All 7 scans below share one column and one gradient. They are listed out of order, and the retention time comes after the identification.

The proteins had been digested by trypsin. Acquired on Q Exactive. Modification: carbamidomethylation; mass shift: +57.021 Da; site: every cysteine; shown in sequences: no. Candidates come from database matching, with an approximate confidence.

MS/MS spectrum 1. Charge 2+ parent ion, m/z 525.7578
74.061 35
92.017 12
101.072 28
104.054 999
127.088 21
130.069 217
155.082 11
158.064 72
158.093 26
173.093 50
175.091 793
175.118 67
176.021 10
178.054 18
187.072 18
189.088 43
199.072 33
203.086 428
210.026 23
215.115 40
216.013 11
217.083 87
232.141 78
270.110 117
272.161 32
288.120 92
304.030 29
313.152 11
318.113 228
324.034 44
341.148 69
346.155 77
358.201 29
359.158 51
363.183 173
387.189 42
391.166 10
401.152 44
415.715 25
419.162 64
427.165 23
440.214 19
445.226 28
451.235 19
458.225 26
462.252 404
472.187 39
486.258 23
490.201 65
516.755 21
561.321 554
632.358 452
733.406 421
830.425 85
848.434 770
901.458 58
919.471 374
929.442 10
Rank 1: MADTAVVMGR
Confidence in the match: almost certain
Ion assignments: Imm-T 74.061, Imm-M 104.054, int. TA-H2O 155.082, y1-NH3 158.093, int. TA 173.093, a2 175.091, y1 175.118, int. AD 187.072, int. DT-CO 189.088, int. DT-H2O 199.072, b2 203.086, y2-NH3 215.115, int. DT 217.083, y2 232.141, int. ADT-H2O 270.110, int. TAV 272.161, int. ADT 288.120, b3 318.113, y3-NH3 346.155, y7-H2O^2 358.201, int. ADTA 359.158, y3 363.183, int. DTAV 387.189, a4 391.166, b4-H2O 401.152, y8-H2O^2 415.715, b4 419.162, y4-NH3 445.226, y9-H2O^2 451.235, y4 462.252, b5-H2O 472.187, b5 490.201, precursor-H2O^2 516.755, y5 561.321, y6 632.358, y7 733.406, y8-H2O 830.425, y8 848.434, y9-H2O 901.458, y9 919.471
Recorded at 56.0 min

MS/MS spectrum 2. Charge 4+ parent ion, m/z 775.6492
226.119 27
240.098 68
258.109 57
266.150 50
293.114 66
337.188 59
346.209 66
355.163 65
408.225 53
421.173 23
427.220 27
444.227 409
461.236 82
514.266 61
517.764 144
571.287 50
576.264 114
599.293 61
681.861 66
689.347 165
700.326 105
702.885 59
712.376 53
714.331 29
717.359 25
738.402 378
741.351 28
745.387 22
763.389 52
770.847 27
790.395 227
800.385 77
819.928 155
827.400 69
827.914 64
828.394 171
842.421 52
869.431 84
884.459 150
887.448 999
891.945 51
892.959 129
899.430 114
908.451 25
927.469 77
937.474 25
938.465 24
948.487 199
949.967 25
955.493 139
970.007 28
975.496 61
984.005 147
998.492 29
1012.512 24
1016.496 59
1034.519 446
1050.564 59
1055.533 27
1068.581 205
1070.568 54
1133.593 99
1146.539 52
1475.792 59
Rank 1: IPQEMLDKLPPAAAYEQAVFPTLDDQAK
Confidence in the match: almost certain
Ion assignments: int. PQ 226.119, int. QE-H2O 240.098, int. QE 258.109, int. PPA 266.150, int. YE 293.114, int. PPAA 337.188, y3 346.209, int. PQE 355.163, int. PPAAA 408.225, int. YEQ 421.173, int. PTLD 427.220, y8^2 444.227, y4 461.236, y9^2 517.764, int. PPAAAY 571.287, y5 576.264, b5 599.293, y6 689.347, b13^2 702.885, b6 712.376, b14^2 738.402, y7 790.395, b15^2 819.928, b7 827.400, y8-H2O 869.431, b16^2 884.459, y8 887.448, b8-H2O 937.474, b8-NH3 938.465, b17^2 948.487, b8 955.493, b18-NH3^2 975.496, b18^2 984.005, y19^2 1016.496, y9 1034.519, b9-H2O 1050.564, b9 1068.581, y10 1133.593, b14 1475.792
Recorded at 120.1 min

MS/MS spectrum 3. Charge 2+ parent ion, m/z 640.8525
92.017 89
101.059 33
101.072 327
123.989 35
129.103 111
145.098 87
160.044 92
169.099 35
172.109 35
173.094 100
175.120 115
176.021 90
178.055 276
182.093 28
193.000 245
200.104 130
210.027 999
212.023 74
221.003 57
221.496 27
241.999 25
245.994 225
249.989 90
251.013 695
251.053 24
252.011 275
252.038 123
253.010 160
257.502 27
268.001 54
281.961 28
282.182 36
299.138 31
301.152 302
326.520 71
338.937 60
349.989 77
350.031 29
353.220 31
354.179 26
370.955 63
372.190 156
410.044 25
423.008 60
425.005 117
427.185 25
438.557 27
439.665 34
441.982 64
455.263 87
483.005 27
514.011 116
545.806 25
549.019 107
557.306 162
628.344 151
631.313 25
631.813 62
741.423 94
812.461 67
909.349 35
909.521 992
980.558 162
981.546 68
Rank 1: TAQAPALAPAVDR
Confidence in the match: almost certain
Ion assignments: Imm-Q 101.072, a2 145.098, b2 173.094, y1 175.120, int. PAL 282.182, b3 301.152, int. APAL 353.220, b4-H2O 354.179, b4 372.190, y9^2 455.263, y11-H2O^2 545.806, y5 557.306, y6 628.344, y7 741.423, y8 812.461, y9 909.521, y10 980.558
Recorded at 55.5 min

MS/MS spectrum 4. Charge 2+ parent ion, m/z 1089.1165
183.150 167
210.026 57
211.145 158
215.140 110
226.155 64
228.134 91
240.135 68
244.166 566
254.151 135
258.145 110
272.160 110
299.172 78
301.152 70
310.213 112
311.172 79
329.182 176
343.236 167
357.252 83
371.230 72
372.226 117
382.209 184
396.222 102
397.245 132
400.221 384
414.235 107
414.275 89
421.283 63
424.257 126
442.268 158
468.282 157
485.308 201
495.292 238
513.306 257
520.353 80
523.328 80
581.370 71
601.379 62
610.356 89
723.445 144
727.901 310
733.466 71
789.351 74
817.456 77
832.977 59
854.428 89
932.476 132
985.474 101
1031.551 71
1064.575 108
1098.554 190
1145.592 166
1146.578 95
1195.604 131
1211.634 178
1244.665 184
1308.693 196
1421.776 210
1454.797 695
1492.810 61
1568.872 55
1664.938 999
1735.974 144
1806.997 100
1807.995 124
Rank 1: LTGVAAPLPIVNVDTDMIIPK
Confidence in the match: almost certain
Ion assignments: int. PL-CO 183.150, int. PL 211.145, b2 215.140, y2-H2O 226.155, int. GVA 228.134, int. AAP 240.135, y2 244.166, b3-H2O 254.151, int. TGV 258.145, b3 272.160, int. GVAA 299.172, int. PIV 310.213, int. TGVA 329.182, a4 343.236, y3 357.252, b4 371.230, a5 414.275, int. PLPI 421.283, b5-H2O 424.257, b5 442.268, a6 485.308, b6-H2O 495.292, b6 513.306, int. PLPIV 520.353, int. PIVNV 523.328, y5 601.379, b7 610.356, b8 723.445, y13^2 727.901, y7 817.456, y15^2 832.977, y8 932.476, y9 1031.551, y10 1145.592, y11 1244.665, y13 1454.797, y15 1664.938, y16 1735.974, y17 1806.997, y17 M+1 1807.995
Recorded at 120.2 min

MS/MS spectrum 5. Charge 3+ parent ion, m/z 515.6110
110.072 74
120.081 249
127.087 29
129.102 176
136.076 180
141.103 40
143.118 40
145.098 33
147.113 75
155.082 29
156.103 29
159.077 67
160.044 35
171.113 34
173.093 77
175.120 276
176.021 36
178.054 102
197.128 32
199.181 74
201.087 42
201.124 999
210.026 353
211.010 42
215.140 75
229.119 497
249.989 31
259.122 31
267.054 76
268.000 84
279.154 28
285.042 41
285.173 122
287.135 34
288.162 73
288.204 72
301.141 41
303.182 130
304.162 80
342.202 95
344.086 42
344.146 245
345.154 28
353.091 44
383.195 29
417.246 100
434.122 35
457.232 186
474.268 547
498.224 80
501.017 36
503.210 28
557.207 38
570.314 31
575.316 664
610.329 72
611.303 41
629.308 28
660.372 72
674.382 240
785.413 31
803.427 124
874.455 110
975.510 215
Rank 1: DIDLITAEVTGIER
Confidence in the match: almost certain
Ion assignments: int. GI-CO 143.118, int. TA-CO 145.098, int. TA-H2O 155.082, int. TG 159.077, int. GI 171.113, int. TA 173.093, y1 175.120, int. IT-H2O 197.128, int. AE 201.087, a2 201.124, int. IT 215.140, b2 229.119, y5-H2O^2 279.154, y2-NH3 287.135, y5^2 288.162, y2 304.162, int. IDL 342.202, b3 344.146, y3 417.246, b4 457.232, y4 474.268, b5 570.314, y5 575.316, y6 674.382, y7-H2O 785.413, y7 803.427, y9 975.510
Recorded at 120.0 min

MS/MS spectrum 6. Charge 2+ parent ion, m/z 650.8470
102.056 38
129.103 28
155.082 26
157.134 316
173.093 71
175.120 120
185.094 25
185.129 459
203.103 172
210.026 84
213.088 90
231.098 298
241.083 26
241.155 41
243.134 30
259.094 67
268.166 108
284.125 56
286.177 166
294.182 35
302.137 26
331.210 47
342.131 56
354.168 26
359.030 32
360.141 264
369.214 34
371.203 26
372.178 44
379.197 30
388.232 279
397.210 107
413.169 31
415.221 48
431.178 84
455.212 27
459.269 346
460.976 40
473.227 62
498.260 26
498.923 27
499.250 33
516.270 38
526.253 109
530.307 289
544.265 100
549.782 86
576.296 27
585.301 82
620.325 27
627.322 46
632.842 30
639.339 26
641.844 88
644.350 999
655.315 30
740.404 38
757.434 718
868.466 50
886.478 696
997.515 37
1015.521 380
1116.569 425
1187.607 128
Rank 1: LATEEINAAGGVR
Confidence in the match: almost certain
Ion assignments: Imm-E 102.056, int. AT-H2O 155.082, a2 157.134, int. AT 173.093, y1 175.120, b2 185.129, int. TE-CO 203.103, int. TE-H2O 213.088, int. TE 231.098, int. EE-H2O 241.083, int. EI 243.134, int. EE 259.094, b3-H2O 268.166, int. ATE-H2O 284.125, b3 286.177, int. ATE 302.137, y3 331.210, int. TEE-H2O 342.131, int. EEI-H2O 354.168, int. TEE 360.141, y4-NH3 371.203, int. EEI 372.178, y4 388.232, b4-H2O 397.210, b4 415.221, int. ATEE 431.178, y5 459.269, int. TEEI 473.227, a5 516.270, b5-H2O 526.253, y6 530.307, b5 544.265, y11-H2O^2 549.782, y12-H2O^2 585.301, y7-NH3 627.322, b6-H2O 639.339, precursor-H2O^2 641.844, y7 644.350, y8-NH3 740.404, y8 757.434, y9-H2O 868.466, y9 886.478, y10-H2O 997.515, y10 1015.521, y11 1116.569, y12 1187.607
Recorded at 60.5 min

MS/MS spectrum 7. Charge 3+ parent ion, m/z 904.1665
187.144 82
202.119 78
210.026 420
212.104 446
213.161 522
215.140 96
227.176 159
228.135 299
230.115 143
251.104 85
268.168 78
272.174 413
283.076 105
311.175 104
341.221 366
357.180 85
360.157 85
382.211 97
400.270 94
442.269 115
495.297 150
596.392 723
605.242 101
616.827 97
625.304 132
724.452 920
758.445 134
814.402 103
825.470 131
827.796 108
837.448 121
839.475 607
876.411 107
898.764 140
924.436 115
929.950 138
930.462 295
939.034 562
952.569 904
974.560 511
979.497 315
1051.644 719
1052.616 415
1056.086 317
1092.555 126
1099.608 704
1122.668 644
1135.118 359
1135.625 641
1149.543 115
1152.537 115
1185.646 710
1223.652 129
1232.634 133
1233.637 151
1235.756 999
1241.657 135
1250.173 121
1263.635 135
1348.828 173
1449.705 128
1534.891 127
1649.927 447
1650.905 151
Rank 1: IVQTASYANIDDAILAVLDGAPVKPR
Confidence in the match: almost certain
Ion assignments: int. QT-CO 202.119, int. QT-H2O 212.104, b2 213.161, int. IL 227.176, int. VQ 228.135, int. QT 230.115, int. SY 251.104, int. APV 268.168, y2 272.174, b3 341.221, int. LDGA 357.180, y3 400.270, b4 442.269, b5-H2O 495.297, y5 596.392, y7 724.452, y16^2 825.470, y8 839.475, y18^2 939.034, y9 952.569, y19^2 974.560, y20^2 1056.086, y21^2 1099.608, y11 1122.668, y22^2 1135.118, y22^2 M+1 1135.625, y23^2 1185.646, y12 1235.756, y13 1348.828, y16 1649.927
Recorded at 127.2 min